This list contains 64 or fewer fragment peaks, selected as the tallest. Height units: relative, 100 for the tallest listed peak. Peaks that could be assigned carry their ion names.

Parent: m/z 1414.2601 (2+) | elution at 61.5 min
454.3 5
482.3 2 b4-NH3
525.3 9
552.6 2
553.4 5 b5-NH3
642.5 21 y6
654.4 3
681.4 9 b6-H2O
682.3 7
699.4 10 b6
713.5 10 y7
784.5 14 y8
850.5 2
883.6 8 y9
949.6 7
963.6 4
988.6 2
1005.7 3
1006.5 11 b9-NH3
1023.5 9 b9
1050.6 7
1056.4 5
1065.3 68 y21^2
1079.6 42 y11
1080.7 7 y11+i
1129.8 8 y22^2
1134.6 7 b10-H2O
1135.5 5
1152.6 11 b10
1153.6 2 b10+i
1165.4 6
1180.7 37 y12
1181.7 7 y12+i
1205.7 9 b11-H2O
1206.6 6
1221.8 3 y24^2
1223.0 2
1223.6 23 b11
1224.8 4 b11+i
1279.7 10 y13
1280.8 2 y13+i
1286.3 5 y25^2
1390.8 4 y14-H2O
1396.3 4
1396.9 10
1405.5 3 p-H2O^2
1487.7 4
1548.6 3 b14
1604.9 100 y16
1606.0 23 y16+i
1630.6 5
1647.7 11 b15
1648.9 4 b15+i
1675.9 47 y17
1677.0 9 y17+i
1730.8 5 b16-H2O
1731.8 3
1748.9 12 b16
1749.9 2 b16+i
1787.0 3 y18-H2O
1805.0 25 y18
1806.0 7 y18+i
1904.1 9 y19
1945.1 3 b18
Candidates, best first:
1. QQELAEPQVEAPVEVTPVVAAPVTTPK, 99%
Chemical formula: C126H207N31O42
Calculated monoisotopic mass: 2826.5015 Da
Mass error: +1.5 ppm
Bond coverage: 15 of 26
Stretches of unproven order: L4-A5, P7-Q8, P12-E14, P17-V18, P22-K27

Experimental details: Material from Bacteroides thetaiotaomicron was analysed. Protein cleavage by trypsin. The instrument in this experiment was LTQ Orbitrap Classic; ions were fragmented by CID. Expect fragment mass errors of up to 0.5 m/z.